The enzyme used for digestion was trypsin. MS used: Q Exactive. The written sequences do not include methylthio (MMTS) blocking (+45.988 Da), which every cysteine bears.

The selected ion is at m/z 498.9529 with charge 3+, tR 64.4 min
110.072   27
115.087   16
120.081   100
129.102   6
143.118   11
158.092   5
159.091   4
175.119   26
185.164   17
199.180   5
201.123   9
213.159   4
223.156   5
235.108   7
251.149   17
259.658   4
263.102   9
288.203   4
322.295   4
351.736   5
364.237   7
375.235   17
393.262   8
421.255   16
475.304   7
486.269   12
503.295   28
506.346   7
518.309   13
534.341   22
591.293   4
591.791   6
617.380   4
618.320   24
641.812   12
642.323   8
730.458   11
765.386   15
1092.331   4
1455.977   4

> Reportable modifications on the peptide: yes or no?
None.

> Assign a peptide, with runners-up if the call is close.
  GLLHIPVFDQSIR - 0.99

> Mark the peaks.
175.119 is y1 | 288.203 is y2 | 375.235 is y3 | 503.295 is y4 | 618.320 is y5 | 765.386 is y6 | 421.255 is b4 | 534.341 is b5 | 730.458 is b7 | 158.092 is y1-NH3 | 486.269 is y4-NH3 | 143.118 is a2 | 393.262 is a4 | 506.346 is a5 | 201.123 is internal SI | 223.156 is internal LH-CO | 235.108 is internal FD-CO | 251.149 is internal LH | 263.102 is internal FD | 364.237 is internal LLH | 110.072 is Imm-H | 120.081 is Imm-F

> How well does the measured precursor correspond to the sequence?
The theoretical m/z is 498.9524, which gives an error of +1.0 ppm.

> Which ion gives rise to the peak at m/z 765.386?
m/z 765.386 is assigned as y6, that is, the last 6 residues (FDQSIR), charge 1+.

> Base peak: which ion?
The ion observed at m/z 120.081 is Imm-F. It represents the immonium ion of phenylalanine.